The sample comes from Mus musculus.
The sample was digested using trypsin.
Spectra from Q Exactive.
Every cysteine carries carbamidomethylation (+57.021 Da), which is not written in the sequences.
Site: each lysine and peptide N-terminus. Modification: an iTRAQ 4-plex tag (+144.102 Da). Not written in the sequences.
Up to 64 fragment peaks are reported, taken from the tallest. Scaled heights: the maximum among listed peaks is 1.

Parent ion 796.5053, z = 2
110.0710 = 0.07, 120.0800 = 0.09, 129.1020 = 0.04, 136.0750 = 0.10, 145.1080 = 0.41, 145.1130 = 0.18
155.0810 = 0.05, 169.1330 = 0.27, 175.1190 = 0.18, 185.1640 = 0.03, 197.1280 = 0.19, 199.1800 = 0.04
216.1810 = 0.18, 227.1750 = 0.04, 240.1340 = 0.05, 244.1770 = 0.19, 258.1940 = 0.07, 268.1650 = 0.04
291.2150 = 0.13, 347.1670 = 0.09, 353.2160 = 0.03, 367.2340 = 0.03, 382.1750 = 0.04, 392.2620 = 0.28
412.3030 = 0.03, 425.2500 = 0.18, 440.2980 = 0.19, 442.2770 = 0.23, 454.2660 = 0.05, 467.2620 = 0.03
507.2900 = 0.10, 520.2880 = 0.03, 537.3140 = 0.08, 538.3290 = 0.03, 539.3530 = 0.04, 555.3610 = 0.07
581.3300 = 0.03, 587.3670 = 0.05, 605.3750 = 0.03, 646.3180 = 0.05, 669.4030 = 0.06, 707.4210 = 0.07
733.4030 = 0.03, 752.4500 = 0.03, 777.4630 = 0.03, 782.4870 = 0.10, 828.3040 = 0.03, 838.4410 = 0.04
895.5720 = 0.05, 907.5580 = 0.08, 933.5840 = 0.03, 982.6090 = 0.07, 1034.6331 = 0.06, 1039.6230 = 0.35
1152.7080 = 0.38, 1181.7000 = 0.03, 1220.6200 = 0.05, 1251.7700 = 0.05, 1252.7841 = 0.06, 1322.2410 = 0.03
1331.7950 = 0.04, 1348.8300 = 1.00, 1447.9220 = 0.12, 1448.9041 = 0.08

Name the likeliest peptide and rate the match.
VPVLGSLLNLPGIR - 99%

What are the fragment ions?
1348.8300 -> y13; 145.1080 -> whole tag; 1152.7080 -> y11; 1039.6230 -> y10; 169.1330 -> int. PV-CO; 442.2770 -> y4; 244.1770 -> b1; 197.1280 -> int. PV; 440.2980 -> b3; 175.1190 -> y1; 216.1810 -> a1; 425.2500 -> y4-NH3; 782.4870 -> y7; 982.6090 -> y9; 555.3610 -> y5; 1252.7841 -> y12 M+1; 669.4030 -> y6; 895.5720 -> y8; 454.2660 -> int. PVLGS; 155.0810 -> int. PG; 1251.7700 -> y12; 268.1650 -> int. LPG; 1331.7950 -> y13-NH3; 227.1750 -> int. LL; 199.1800 -> int. LL-CO; 538.3290 -> y5-NH3; 367.2340 -> int. PVLG; 412.3030 -> a3

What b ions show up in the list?
b1 and b3.

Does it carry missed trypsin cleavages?
No, none.